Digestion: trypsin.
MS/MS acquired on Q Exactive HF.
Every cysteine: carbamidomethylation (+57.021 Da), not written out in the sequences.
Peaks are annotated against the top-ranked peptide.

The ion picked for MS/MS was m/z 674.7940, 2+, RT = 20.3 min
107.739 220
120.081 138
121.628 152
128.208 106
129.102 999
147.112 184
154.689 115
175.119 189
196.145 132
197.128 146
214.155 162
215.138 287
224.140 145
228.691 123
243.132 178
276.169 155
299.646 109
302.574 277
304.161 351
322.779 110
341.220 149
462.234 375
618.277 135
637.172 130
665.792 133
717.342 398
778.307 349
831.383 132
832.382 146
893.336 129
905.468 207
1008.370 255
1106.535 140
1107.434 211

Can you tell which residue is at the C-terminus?
Arginine, symbol R.

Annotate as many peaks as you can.
y1 +R at 175.12; y2 +E at 304.16; y6 at 618.28; y7 +C at 778.31; y8 +D at 893.34; y9 +D at 1008.37; y10 +V at 1107.43; b3 +QLV at 341.22; b2-H2O at 224.14; a2 at 214.16; precursor-H2O 2+ at 665.79

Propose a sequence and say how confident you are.
QLVDDCAAGDER, confident

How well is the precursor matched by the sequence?
Using the theoretical m/z of 674.7935, one obtains an error of +0.7 ppm.

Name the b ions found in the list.
b3.

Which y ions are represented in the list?
y1, y2, y6, y7, y8, y9 and y10.

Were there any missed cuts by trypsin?
It has none.